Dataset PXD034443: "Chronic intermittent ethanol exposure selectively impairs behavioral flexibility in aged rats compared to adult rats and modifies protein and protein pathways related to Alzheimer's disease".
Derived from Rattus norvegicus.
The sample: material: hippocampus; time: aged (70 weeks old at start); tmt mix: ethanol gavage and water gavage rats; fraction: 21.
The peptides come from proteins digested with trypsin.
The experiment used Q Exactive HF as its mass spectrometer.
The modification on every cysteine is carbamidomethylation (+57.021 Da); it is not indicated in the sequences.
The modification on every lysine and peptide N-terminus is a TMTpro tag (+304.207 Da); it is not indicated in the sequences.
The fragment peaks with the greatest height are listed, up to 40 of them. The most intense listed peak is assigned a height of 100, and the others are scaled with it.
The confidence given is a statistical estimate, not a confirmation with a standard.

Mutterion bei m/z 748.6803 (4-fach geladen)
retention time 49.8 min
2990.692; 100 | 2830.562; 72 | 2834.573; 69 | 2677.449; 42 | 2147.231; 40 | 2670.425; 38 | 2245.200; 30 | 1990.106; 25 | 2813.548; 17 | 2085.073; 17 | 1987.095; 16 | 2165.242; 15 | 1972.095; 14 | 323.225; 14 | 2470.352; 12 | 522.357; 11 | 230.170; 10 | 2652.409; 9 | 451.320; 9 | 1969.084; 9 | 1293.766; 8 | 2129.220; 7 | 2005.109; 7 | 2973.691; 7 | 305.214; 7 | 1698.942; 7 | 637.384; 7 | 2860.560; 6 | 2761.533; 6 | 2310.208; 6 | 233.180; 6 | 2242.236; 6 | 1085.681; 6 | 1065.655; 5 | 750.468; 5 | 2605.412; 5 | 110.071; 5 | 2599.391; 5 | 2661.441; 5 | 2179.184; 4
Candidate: KQAELDEEEKEIDAK (prob. 0.90)
Mods: only the fixed ones
Calculated mass: 2990.6918 Da
Intensity explained: 11%
Bonds covered: 6 of 14
Neutral mass: 2990.692 Da
Order not shown by the fragments: K1-E4, L5-D6, E7-E11
Identified fragments:
cleaved tag	305.214
y1+	451.320
y2+	522.357
y3+	637.384
y4+	750.468
b4+	1065.655
b6+	1293.766
y9+	1698.942
b11+	2242.236
b13+	2470.352